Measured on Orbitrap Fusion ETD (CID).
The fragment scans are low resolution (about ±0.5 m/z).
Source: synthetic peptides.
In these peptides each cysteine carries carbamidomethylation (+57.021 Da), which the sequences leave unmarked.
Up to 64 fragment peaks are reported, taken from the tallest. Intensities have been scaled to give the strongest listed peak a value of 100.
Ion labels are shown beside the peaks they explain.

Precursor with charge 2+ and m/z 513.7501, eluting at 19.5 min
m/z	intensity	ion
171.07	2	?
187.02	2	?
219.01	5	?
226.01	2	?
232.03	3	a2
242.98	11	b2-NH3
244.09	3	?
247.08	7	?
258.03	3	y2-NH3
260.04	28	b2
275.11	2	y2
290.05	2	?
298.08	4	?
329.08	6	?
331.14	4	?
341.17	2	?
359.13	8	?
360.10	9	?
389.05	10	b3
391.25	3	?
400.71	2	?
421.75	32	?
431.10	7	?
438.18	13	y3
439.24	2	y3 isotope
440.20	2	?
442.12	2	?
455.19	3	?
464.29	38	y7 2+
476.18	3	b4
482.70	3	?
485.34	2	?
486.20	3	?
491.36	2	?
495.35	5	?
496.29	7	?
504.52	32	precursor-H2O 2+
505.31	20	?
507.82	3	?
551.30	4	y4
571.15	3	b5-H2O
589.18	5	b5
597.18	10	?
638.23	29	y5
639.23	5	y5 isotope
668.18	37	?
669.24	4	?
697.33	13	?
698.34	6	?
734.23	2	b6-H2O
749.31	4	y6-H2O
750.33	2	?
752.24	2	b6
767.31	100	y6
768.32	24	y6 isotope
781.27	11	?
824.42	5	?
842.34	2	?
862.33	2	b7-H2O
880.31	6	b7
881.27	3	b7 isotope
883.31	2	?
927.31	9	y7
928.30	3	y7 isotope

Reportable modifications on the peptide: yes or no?
Negative.

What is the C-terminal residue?
The residue is lysine (K).

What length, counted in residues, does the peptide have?
It contains 8 residues.

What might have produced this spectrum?
VCESIYQK (prob. 99%)